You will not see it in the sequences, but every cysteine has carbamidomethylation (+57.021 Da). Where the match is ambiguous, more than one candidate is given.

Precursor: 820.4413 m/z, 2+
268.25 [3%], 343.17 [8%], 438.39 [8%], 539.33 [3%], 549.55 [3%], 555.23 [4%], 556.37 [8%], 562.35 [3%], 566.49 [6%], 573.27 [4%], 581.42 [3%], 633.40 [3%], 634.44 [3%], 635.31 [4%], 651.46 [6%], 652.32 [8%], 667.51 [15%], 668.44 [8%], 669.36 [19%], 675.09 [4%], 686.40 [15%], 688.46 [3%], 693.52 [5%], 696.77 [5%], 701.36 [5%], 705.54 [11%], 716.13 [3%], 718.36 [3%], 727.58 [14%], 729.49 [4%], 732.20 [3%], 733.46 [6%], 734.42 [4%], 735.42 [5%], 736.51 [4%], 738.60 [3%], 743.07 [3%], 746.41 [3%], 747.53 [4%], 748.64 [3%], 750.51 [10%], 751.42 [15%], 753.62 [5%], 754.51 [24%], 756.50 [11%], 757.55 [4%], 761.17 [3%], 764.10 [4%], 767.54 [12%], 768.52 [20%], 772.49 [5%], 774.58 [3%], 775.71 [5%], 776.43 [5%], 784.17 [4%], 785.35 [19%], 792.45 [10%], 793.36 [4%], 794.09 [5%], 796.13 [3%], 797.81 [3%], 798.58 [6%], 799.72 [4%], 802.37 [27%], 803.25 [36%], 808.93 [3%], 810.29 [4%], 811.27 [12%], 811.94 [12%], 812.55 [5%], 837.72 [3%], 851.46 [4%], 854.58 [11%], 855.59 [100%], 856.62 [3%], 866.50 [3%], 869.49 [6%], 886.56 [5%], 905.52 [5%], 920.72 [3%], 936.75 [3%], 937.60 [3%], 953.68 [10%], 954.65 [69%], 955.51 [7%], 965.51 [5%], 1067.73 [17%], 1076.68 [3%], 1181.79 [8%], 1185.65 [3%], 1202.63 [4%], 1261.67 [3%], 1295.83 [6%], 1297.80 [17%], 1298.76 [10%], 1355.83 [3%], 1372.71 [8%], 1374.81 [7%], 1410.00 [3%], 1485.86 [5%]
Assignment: TENNNLVTSTQGIIK(+8)
Probability correct: 99%
PTMs: a heavy SILAC label on K15
Elemental formula: C62[13C]6H118N18[15N]2O26
Error: +0.8 ppm
Intensity explained: 49%
Backbone bonds with an ion: 12 of 14
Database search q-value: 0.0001
Source protein: NAD-specific glutamate dehydrogenase (gluD, Q99VD0)
Taxon: Staphylococcus aureus
Precursor neutral mass: 1638.868 Da
Order taken from the database: T1-E2, G12-I13
Annotation:
| m/z | ion |
|---|---|
| 268.25 | y2 |
| 438.39 | y4 |
| 566.49 | y5 |
| 667.51 | y6 |
| 754.51 | y7 |
| 855.59 | y8 |
| 954.65 | y9 |
| 1067.73 | y10 |
| 1181.79 | y11 |
| 1295.83 | y12 |
| 705.54 | y13^2 |
| 573.27 | b5 |
| 686.40 | b6 |
| 785.35 | b7 |
| 886.56 | b8 |
| 1202.63 | b11 |
| 1372.71 | b13 |
| 1485.86 | b14 |
| 937.60 | y9-NH3 |
| 555.23 | b5-H2O |
| 556.37 | b5-NH3 |
| 669.36 | b6-NH3 |
| 767.54 | b7-H2O |
| 768.52 | b7-NH3 |
| 869.49 | b8-NH3 |
| 1185.65 | b11-NH3 |
| 811.27 | precursor-H2O^2 |
| 856.62 | y8+i |

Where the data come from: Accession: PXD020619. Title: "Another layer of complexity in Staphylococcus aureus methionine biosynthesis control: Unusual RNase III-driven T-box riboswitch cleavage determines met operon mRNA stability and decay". Species sampled: Staphylococcus aureus subsp. aureus str. Newman. For digestion, trypsin was used. The spectra were recorded with CID fragmentation. Expect fragment mass errors of up to 0.5 m/z.